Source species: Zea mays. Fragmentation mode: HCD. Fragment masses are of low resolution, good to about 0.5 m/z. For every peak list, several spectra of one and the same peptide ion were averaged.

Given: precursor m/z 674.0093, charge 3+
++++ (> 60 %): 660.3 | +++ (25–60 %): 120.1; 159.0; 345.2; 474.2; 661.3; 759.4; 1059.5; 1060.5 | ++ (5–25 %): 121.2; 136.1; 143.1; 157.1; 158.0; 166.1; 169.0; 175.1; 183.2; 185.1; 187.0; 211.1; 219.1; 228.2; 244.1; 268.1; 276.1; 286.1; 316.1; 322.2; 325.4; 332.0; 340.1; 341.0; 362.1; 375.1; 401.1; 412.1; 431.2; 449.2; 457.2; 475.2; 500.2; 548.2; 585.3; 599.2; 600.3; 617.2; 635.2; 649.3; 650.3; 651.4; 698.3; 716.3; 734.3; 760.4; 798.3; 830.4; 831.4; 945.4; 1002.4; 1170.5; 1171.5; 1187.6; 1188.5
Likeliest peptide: VSVFDSVVQGGDAVWEGLR - 99%
Mods: none
Elemental formula: C90H138N24O29
Monoisotopic mass: 2019.0062 Da
Explained intensity: 62%
Cleavages seen: 15 of 18
Residues whose order the peaks leave open: V1-S2, F4-D5, G17-L18
Annotation: {"120.1": "imm F", "157.1": "y1-H2O", "159.0": "imm W", "169.0": "b2-H2O", "175.1": "y1", "187.0": "b2", "286.1": "b3", "345.2": "y3", "457.2": "y4-NH3", "474.2": "y4", "475.2": "y4+i", "548.2": "b5", "617.2": "b6-H2O", "635.2": "b6", "660.3": "y5", "661.3": "y5+i", "716.3": "b7-H2O", "734.3": "b7", "759.4": "y6", "760.4": "y6+i", "830.4": "y7", "831.4": "y7+i", "945.4": "y8", "1002.4": "y9", "1059.5": "y10", "1060.5": "y10+i", "1170.5": "y11-NH3", "1171.5": "y11-NH3+i", "1187.6": "y11", "1188.5": "y11+i"}